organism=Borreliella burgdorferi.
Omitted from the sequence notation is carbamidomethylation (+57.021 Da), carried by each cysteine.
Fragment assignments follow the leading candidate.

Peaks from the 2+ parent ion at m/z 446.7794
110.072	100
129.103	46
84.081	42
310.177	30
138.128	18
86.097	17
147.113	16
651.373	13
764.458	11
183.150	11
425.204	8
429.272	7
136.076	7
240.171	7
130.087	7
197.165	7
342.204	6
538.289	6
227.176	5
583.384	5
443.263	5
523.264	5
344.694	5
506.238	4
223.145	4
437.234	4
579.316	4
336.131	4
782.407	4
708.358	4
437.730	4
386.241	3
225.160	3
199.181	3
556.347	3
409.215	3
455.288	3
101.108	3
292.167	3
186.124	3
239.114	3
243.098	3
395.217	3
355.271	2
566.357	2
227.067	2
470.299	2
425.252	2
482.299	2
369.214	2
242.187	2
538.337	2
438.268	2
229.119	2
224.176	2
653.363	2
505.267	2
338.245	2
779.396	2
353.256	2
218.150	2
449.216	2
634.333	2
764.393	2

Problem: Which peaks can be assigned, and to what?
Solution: 147.113: y1 | 310.177: y2 | 425.204: y3 | 538.289: y4 | 651.373: y5 | 764.458: y6 | 242.187: b2 | 355.271: b3 | 583.384: b5 | 129.103: y1-H2O | 130.087: y1-NH3 | 292.167: y2-H2O | 224.176: b2-H2O | 225.160: b2-NH3 | 338.245: b3-NH3 | 566.357: b5-NH3 | 101.108: a1 | 438.268: prec-NH3++ | 342.204: int(LIN[+0.9840]) | 455.288: int(LLIN[+0.9840]) | 505.267: int(LIN[+0.9840]Y) | 84.081: Imm-K-NH3 | 86.097: Imm-L/I | 136.076: Imm-Y

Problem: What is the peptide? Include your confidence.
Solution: KLLIN[+0.9840]YK
Estimated probability: 0.99

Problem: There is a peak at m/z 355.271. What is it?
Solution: m/z 355.271 represents b3, namely the first 3 residues (KLL), charge 1+.